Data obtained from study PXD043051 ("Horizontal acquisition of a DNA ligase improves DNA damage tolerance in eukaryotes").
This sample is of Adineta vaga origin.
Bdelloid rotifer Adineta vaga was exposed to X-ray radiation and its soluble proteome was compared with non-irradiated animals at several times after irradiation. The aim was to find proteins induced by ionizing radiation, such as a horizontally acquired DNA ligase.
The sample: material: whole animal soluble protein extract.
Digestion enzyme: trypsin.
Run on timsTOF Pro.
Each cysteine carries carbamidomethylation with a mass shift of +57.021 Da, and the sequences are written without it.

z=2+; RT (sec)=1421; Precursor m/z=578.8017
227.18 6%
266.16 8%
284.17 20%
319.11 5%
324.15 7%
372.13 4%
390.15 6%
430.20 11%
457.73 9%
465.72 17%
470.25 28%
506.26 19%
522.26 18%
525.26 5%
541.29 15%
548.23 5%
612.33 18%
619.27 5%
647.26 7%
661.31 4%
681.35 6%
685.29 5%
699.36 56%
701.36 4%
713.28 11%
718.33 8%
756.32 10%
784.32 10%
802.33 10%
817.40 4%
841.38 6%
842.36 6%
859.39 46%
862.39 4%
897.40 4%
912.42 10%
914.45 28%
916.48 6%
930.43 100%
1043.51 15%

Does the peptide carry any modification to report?
Modifications to report: none.

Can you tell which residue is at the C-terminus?
Lysine [K].

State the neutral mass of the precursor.
1155.589 Da, which is the difference m/z − 1.00728 multiplied by 2.

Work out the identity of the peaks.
[(227.18, "b2"), (266.16, "y2-18"), (284.17, "y2"), (319.11, "internal ACS"), (324.15, "internal WH"), (390.15, "internal ACSA"), (430.20, "y7^2"), (465.72, "y8^2"), (470.25, "y3"), (522.26, "y9^2"), (541.29, "y4"), (612.33, "y5"), (681.35, "y6-18"), (699.36, "y6"), (841.38, "y7-18"), (842.36, "y7-17"), (859.39, "y7"), (912.42, "y8-18"), (930.43, "y8"), (1043.51, "y9")]

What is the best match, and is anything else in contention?
LLACSAAWHK
Match confidence: confident, 99%